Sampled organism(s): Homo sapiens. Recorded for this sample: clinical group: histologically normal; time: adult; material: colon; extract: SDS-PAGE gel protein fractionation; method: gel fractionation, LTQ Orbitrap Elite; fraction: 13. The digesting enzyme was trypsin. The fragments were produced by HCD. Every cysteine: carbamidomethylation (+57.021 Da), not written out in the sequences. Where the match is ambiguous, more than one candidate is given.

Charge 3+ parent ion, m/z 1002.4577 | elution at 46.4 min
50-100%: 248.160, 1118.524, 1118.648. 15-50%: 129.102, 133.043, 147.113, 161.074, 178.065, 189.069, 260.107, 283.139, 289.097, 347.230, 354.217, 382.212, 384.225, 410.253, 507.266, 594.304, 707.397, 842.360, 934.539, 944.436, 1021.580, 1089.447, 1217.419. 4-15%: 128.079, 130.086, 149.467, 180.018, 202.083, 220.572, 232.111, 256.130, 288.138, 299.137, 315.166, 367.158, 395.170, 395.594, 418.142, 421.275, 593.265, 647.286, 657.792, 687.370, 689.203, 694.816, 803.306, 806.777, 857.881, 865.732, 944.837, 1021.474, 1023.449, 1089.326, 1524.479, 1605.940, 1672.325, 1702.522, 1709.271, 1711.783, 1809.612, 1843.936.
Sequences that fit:
1) GMVCQEHSCKPGQVCQPSGGILSCVTK at M+1 - 60%
Neutral mass: 3004.351 Da (M+1 peak)
Peak assignments: 129.102 y1-H2O | 130.086 y1-NH3 | 133.043 imm. C(cam) | 147.113 y1 | 161.074 a2 | 189.069 b2 | 248.160 y2 | 288.138 b3 | 347.230 y3 | 507.266 y4